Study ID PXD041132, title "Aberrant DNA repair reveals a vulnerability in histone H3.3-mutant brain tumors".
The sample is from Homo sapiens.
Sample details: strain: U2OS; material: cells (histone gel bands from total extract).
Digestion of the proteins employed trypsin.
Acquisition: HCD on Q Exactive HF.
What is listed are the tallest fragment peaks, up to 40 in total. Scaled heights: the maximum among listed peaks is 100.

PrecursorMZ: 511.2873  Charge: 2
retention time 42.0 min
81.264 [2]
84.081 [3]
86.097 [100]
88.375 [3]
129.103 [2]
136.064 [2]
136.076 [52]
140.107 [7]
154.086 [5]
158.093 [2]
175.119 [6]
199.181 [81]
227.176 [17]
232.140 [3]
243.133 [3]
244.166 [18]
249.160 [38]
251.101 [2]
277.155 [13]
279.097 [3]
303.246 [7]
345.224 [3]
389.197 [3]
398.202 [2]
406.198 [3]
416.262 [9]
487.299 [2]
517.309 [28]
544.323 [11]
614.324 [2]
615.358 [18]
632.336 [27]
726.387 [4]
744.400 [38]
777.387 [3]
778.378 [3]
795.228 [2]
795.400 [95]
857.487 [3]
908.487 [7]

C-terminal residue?
That is arginine (R).

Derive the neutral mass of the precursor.
Mass (neutral) 1020.560 Da, computed as (m/z − 1.00728) × 2.

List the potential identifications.
LIYDTK[+56.0262]GR (0.90)

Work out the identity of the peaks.
y1 (175.119); y2 (232.140); y3 (416.262); y4 (517.309); y5 (632.336); y6 (795.400); y6²⁺ (398.202); y7 (908.487); b2 (227.176); y1-NH3 (158.093); y5-H2O (614.324); y6-H2O (777.387); y6-NH3 (778.378); y6-H2O²⁺ (389.197); a2 (199.181); int(IY-CO) (249.160); int(YD-CO) (251.101); int(IY) (277.155); int(YD) (279.097); Imm-L/I (86.097); Imm-Y (136.076)

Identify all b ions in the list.
b2.